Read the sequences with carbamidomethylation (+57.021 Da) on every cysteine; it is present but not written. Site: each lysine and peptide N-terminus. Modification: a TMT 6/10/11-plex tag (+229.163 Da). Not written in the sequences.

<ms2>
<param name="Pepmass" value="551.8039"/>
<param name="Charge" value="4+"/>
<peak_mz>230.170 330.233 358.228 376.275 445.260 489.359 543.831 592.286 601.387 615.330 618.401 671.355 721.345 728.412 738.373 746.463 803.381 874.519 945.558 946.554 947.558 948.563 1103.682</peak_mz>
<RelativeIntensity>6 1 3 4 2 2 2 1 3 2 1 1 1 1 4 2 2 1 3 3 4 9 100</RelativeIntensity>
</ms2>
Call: ASGPEACKQESPQK (90%)
Modifications: only the fixed ones
Formula: C85[13C]12H161N22[15N]3O30S
Error: -0.5 ppm
Intensity explained: 10%
Backbone bonds with an ion: 4 of 13
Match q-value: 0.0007
Measured neutral mass: 2203.186 Da
Order taken from the database: A1-G3, P4-E5, A6-S11, P12-Q13
Peak identities:
y1 +K	376.275
y3 +PQ	601.387
b3 +ASG	445.260
b5 +PE	671.355
cleaved tag	230.170

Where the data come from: Taxonomy: Homo sapiens. Sample details: material: esophageal biopsy; multiplexed: Barrett's esophagus, paired adjacent normal and non-Barrett's control biopsies. The protease used was trypsin. Run on Q Exactive HF-X. Fragment peaks have been charge-reduced to 1+ wherever their charge could be determined.